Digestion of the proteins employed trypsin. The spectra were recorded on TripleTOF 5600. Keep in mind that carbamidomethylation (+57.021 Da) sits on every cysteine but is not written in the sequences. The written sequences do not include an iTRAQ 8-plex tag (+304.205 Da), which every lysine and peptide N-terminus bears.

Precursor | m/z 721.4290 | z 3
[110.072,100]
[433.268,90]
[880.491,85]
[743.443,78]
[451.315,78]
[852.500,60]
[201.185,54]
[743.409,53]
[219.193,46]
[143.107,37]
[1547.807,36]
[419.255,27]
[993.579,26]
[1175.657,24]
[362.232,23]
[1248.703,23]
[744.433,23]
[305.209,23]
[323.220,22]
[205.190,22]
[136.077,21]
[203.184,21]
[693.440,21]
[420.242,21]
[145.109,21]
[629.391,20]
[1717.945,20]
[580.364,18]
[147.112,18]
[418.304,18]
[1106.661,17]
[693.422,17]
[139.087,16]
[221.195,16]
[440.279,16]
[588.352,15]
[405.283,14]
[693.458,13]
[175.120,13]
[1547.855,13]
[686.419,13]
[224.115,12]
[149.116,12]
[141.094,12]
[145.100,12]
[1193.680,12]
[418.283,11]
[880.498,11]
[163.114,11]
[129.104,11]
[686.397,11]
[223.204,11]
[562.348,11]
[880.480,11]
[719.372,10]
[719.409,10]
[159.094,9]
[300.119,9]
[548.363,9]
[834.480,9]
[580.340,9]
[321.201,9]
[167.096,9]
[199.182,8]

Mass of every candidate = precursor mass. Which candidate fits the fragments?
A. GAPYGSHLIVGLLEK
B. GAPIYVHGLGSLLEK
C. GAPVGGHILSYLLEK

C, sequence GAPVGGHILSYLLEK. Per candidate, the matched b and y ions number 5 for A, 5 for B and 12 for C.

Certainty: 99%
Peak assignments:
m/z 451.32: y(1)
m/z 580.36: y(2)
m/z 693.44: y(3)
m/z 362.23: b(1)
m/z 433.27: b(2)
m/z 629.39: b(4)
m/z 686.42: b(5)
m/z 743.44: b(6)
m/z 880.49: b(7)
m/z 993.58: b(8)
m/z 1106.66: b(9)
m/z 1193.68: b(10)
m/z 562.35: y(2)-H2O
m/z 588.35: b(10)-H2O 2+
m/z 405.28: a(2)
m/z 852.50: a(7)
m/z 110.07: immonium H
m/z 136.08: immonium Y
m/z 305.21: intact tag